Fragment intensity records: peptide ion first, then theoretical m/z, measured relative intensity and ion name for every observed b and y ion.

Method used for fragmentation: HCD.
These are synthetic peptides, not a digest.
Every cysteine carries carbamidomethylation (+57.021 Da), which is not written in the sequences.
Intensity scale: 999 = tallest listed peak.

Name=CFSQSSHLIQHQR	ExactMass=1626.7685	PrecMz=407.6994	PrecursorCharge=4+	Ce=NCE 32
[175.119, 759] = y1+|[220.622, 179] = y3++|[303.178, 667] = y2+|[308.106, 122] = b2+|[311.179, 207] = y7+++|[340.190, 94] = y8+++|[341.193, 72] = y5++|[369.200, 109] = y9+++|[397.735, 187] = y6++|[417.664, 85] = b7++|
[440.236, 877] = y3+|[466.265, 663] = y7++|[509.781, 238] = y8++|[553.297, 546] = y9++|[568.295, 999] = y4+|[617.326, 430] = y10++|[660.842, 284] = y11++|[681.379, 974] = y5+|[794.463, 705] = y6+|[931.522, 54] = y7+
END

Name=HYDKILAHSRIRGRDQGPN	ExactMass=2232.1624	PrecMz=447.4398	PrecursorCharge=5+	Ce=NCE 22
[133.061, 8] = y1+|[230.114, 12] = y2+|[272.629, 37] = b4++|[287.135, 6] = y3+|[301.130, 76] = b2+|[329.171, 154] = b5++|[385.713, 26] = b6++|[415.194, 48] = y4+|[416.156, 103] = b3+|[419.225, 50] = y11+++|
[421.232, 58] = b7++|[464.912, 12] = y12+++|[488.591, 274] = y13+++|[526.285, 999] = y14+++|[544.251, 195] = b4+|[563.980, 214] = y15+++
END

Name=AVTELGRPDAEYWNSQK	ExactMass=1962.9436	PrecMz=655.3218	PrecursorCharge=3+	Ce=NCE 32
[147.113, 138] = y1+|[171.113, 425] = b2+|[272.160, 94] = b3+|[275.171, 68] = y2+|[362.203, 170] = y3+|[401.203, 44] = b4+|[413.198, 13] = y6++|[476.246, 163] = y4+|[619.278, 18] = y10++|[662.326, 142] = y5+|
[697.328, 26] = y11++|[725.839, 460] = y12++|[727.410, 23] = b7+|[782.381, 710] = y13++|[825.389, 112] = y6+|[846.902, 315] = y14++|[897.426, 999] = y15++|[939.489, 12] = b9+|[946.961, 15] = y16++|[954.432, 24] = y7+|
[1010.527, 6] = b10+|[1025.469, 77] = y8+|[1139.569, 21] = b11+|[1237.548, 75] = y10+|[1302.632, 8] = b12+
END